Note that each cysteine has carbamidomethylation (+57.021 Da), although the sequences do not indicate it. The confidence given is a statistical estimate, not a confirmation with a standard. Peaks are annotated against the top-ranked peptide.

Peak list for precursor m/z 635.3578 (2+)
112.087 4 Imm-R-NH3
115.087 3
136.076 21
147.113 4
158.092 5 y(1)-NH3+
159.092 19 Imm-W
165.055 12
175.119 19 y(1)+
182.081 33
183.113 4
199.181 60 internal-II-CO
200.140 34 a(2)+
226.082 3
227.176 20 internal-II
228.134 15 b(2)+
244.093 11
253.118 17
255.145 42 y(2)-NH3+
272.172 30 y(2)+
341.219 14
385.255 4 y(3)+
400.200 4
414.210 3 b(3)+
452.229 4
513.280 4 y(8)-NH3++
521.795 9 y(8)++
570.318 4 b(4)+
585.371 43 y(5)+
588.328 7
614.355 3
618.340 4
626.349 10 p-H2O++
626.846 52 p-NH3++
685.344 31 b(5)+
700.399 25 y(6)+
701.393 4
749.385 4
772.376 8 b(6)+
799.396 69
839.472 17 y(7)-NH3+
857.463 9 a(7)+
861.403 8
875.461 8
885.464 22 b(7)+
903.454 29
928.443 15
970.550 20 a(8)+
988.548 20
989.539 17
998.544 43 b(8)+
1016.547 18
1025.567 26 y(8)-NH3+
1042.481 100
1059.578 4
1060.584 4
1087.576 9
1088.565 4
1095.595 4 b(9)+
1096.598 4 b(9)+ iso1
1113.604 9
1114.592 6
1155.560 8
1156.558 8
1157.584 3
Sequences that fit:
1. NLWRDSIIPR	0.99
Elemental formula: C57H92N18O15
Calculated monoisotopic mass: 1268.6990 Da
Matched intensity: 55%
Organism: Homo sapiens
Neutral mass: 1268.701 Da

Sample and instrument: The analysed material came from Homo sapiens. Protease used: trypsin. Fragmentation: HCD.